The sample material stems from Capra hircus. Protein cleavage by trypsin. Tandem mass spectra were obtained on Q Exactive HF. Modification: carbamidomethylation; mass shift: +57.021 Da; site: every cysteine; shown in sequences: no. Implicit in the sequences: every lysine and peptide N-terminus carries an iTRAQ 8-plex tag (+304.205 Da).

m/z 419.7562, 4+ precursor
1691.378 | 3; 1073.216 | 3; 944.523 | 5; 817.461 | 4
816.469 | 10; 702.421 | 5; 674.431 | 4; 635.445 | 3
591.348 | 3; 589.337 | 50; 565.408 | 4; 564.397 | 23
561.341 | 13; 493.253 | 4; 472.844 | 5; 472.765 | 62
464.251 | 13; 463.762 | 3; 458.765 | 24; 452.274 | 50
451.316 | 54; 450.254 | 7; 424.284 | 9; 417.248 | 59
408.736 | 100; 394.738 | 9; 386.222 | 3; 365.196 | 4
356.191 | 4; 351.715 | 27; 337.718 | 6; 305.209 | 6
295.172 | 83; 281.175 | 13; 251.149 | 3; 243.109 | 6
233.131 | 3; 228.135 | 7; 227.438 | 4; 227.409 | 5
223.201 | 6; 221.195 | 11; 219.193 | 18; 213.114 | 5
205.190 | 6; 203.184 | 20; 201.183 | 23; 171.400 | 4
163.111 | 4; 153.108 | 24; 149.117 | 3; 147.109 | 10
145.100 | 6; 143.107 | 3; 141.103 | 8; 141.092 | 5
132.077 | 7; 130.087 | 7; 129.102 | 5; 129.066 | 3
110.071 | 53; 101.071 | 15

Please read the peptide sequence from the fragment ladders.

The precursor has m/z 419.7562 and charge 4+, which gives a neutral mass of 1674.996 Da.

y-ion ladder, read starting at the C-terminus, from H2O plus a proton (19.018):
y1 451.316: +432.298 = K(+304.21)
y2 564.397: +113.081 = L/I
y3 635.445: +71.048 = A
Interval from the last y ion to the full peptide (MH+): 1040.56 = an unassigned stretch

In the b series, reading runs from the N-terminus and begins at a proton (1.007):
b1 452.274: +451.267 = F with the terminal +304.21
b2 589.337: +137.063 = H
b3 702.421: +113.084 = L/I
b4 816.469: +114.048 = N
b5 944.523: +128.054 = Q

Given the precursor mass, the b ion at 944.523 and the y ion at 635.445 break bonds that are 97.04 apart: P

For the matched peptide, FHINQPALK, the calculated mass is 1675.003 Da. Note that the steps do not separate L from I.

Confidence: almost certain
Ion assignments: 101.071 = imm. Q, 110.071 = imm. H, 228.135 = internal IN, 243.109 = internal NQ, 251.149 = internal HI, 295.172 = b2^2, 305.209 = tag ion, 351.715 = b3^2, 356.191 = internal INQ, 408.736 = b4^2, 424.284 = a1, 451.316 = y1, 452.274 = b1, 463.762 = b5-18^2, 464.251 = b5-17^2, 472.765 = b5^2, 493.253 = internal HINQ, 561.341 = a2, 564.397 = y2, 589.337 = b2, 635.445 = y3, 674.431 = a3, 702.421 = b3, 816.469 = b4, 944.523 = b5